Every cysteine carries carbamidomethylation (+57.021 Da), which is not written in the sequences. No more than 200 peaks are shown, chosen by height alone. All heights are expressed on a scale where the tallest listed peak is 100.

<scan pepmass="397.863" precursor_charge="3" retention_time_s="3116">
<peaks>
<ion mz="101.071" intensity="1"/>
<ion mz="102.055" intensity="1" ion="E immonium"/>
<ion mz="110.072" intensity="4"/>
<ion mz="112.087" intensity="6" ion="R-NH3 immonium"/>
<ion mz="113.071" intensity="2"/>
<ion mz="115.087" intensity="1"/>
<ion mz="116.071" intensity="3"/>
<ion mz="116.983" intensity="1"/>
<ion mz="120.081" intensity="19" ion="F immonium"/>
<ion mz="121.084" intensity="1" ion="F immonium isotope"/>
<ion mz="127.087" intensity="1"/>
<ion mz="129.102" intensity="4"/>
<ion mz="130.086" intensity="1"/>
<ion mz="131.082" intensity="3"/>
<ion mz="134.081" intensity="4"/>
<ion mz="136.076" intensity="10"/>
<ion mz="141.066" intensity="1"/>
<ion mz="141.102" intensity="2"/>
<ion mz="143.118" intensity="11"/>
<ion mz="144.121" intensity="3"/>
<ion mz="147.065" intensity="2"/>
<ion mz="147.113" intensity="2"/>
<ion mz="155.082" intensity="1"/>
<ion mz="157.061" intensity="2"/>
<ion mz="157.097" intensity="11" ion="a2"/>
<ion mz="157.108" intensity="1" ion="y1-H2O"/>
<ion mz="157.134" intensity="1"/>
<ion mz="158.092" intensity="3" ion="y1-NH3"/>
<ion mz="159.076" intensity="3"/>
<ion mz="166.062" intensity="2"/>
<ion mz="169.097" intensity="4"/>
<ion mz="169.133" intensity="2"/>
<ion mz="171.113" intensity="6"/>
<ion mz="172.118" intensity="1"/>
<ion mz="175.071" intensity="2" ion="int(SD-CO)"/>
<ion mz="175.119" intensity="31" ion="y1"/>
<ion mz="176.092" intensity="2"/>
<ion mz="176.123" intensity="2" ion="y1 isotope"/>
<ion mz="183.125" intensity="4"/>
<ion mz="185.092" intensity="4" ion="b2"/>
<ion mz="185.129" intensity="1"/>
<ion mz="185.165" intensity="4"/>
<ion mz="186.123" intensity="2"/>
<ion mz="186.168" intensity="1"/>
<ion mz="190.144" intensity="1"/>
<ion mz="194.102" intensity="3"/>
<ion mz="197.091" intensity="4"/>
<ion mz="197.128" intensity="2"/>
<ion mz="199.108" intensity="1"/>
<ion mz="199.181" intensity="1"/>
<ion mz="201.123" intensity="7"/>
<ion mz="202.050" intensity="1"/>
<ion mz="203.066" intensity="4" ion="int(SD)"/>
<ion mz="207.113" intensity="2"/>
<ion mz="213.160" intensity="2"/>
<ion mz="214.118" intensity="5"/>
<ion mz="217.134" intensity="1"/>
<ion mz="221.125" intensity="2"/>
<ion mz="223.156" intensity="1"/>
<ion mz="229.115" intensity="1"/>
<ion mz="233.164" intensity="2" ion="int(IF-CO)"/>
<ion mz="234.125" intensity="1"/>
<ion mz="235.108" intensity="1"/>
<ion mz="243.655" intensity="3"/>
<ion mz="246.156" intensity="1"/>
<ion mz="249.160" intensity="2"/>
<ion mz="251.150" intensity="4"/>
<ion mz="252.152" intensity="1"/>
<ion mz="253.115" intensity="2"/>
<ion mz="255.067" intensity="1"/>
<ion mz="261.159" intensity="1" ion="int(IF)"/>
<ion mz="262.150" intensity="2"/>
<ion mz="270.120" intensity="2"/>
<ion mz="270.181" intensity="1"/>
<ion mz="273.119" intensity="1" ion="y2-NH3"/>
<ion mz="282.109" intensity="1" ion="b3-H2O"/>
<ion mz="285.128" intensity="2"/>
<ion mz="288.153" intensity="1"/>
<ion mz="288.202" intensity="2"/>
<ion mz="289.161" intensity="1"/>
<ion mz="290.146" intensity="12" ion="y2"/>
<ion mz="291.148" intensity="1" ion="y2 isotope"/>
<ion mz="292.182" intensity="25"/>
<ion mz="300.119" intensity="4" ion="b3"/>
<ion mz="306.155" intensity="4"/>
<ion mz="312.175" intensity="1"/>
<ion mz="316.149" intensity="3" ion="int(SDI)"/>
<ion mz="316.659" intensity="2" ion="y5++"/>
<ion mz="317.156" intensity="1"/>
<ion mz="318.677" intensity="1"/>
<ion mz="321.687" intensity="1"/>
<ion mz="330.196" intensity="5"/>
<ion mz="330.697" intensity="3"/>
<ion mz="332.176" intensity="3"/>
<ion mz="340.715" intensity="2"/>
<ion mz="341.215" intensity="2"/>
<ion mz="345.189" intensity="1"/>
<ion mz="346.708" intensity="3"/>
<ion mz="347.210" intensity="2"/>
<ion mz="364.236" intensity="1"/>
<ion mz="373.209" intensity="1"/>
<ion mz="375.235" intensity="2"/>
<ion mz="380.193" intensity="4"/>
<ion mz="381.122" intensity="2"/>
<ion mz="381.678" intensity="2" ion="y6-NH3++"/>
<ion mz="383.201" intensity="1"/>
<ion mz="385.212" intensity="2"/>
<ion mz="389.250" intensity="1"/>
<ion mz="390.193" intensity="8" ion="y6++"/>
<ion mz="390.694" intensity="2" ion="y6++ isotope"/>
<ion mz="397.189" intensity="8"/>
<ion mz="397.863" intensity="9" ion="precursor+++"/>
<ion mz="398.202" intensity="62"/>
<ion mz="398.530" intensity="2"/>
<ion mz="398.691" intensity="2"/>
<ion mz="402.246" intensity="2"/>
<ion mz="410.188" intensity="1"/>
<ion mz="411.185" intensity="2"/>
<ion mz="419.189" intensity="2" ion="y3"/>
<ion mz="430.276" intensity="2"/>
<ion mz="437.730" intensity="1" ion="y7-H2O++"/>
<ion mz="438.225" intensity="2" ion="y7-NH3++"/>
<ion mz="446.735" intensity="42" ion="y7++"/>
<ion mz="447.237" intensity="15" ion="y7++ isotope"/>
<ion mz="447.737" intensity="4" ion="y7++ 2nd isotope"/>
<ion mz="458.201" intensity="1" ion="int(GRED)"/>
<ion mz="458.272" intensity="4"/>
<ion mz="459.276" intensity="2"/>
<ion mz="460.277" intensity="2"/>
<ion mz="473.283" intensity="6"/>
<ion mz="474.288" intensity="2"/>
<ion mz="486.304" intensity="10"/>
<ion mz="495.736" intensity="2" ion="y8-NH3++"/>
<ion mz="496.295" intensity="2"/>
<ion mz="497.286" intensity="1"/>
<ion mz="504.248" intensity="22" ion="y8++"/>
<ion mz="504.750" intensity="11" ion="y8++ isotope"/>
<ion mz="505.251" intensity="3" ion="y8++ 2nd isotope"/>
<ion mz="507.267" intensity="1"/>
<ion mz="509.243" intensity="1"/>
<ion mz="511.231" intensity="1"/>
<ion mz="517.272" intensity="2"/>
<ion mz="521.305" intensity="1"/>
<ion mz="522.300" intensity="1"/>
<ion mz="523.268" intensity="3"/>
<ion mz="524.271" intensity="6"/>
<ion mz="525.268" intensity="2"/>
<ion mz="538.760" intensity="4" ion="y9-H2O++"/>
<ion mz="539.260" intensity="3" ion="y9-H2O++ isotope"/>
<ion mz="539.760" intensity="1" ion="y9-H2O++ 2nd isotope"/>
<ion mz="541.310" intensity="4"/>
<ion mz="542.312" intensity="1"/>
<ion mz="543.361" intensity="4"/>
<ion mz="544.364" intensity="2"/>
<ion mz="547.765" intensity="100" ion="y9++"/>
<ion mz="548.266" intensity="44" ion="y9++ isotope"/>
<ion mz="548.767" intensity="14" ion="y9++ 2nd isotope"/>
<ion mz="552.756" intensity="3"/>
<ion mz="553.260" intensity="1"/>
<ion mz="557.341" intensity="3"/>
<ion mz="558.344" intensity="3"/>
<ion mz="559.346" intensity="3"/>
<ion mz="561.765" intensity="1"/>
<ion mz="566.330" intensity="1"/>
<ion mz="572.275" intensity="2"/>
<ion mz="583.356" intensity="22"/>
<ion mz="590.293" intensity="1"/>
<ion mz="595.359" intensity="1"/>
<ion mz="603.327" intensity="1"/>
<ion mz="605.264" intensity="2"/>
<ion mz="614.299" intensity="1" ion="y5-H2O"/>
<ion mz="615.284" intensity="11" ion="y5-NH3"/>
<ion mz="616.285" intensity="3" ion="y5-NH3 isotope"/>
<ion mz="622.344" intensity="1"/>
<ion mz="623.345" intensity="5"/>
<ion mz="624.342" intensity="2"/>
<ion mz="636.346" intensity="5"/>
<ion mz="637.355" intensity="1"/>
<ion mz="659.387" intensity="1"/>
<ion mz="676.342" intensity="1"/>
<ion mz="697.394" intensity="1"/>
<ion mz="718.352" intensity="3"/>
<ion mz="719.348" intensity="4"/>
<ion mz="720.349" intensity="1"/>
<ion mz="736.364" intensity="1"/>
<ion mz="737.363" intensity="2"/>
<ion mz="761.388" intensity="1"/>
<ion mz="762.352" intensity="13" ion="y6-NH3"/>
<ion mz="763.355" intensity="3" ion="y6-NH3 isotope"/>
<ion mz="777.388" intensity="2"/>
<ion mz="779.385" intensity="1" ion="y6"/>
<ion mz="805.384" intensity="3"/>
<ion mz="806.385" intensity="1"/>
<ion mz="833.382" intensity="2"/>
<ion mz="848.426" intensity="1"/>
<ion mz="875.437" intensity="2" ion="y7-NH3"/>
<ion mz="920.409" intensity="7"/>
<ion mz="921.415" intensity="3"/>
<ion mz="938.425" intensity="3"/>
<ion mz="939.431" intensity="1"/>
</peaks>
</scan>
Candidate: PSDIFGREDR - very high, 99%
Monoisotopic mass: 1190.5680 Da
Share of listed intensity explained: 49%
Cleavages seen: 8 of 9
Species: Homo sapiens
Order taken from the database: G6-R7

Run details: organism=Homo sapiens. The sample was digested using trypsin. Fragmentation was carried out by HCD.